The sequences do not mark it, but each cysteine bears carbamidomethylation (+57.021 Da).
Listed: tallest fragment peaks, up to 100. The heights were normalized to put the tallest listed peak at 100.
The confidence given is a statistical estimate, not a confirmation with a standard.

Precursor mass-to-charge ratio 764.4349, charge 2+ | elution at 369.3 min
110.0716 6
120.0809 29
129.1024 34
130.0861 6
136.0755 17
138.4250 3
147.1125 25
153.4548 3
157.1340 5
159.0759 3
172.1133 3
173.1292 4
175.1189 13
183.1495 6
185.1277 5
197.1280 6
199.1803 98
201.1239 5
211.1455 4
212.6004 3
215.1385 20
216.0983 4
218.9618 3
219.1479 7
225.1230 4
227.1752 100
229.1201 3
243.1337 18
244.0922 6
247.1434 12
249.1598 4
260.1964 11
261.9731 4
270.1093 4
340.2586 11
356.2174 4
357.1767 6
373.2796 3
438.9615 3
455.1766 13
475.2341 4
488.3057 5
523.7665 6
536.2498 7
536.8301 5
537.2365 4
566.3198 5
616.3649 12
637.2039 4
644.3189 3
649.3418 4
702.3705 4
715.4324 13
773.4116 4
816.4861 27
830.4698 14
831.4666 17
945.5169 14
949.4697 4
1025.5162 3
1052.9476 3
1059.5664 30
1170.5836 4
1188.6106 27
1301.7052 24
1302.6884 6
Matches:
1) LLLENETVQDLLK (prob. 99%)
Mods: none | Molecular formula: C68H118N16O23 | Calculated mass: 1526.8556 Da | Error: -0.2 ppm | Share of listed intensity explained: 65% | Source protein: Fimbrin (TRIADDRAFT_59479, B3S5U5) | Residues: 252-264 | Measured neutral mass: 1526.855 Da | Residues the ladder does not order: none
Explained peaks: 129.1024 -> y1-H2O, 130.0861 -> y1-NH3, 147.1125 -> y1, 173.1292 -> int(TV-CO), 199.1803 -> a2, 201.1239 -> int(TV), 215.1385 -> int(LE-CO), 216.0983 -> int(EN-CO), 225.1230 -> int(LE-H2O), 227.1752 -> b2, 229.1201 -> int(DL), 243.1337 -> int(LE), 244.0922 -> int(EN), 260.1964 -> y2, 340.2586 -> b3, 356.2174 -> int(LLE), 357.1767 -> int(LEN), 373.2796 -> y3, 488.3057 -> y4, 566.3198 -> b5-NH3, 616.3649 -> y5, 715.4324 -> y6, 816.4861 -> y7, 945.5169 -> y8, 1059.5664 -> y9, 1188.6106 -> y10

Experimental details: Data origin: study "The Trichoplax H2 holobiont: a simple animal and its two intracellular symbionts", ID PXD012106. Sample organism: Trichoplax sp. H2. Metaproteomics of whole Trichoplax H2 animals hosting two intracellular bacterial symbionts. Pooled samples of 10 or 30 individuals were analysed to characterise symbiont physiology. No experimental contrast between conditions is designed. Sample conditions: material: whole animals. The digesting enzyme was trypsin. Instrument: Q Exactive (fragmentation by HCD).